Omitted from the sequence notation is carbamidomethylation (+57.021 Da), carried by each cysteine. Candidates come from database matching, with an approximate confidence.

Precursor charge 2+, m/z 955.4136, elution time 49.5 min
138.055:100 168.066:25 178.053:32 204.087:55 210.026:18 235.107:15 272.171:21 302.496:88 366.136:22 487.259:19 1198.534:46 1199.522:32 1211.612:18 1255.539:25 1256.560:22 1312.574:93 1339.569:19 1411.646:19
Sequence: NPDGDVGGPW[+3.9949]CYTTNPR (confidence 35%)
Annotated peaks:
m/z 272.17: y(2)
m/z 487.26: y(4)
m/z 1198.53: y(9)
m/z 1255.54: y(10)
m/z 1312.57: y(11)
m/z 1411.65: y(12)
m/z 366.14: b(4)-H2O

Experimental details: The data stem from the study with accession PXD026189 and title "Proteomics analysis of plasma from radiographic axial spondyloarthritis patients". This sample is of Homo sapiens origin. The sample: material: depleted plasma; treatment: adalimumab; clinical group: axial spondyloarthritis, responder. The digestion used trypsin. MS instrument: Q Exactive HF.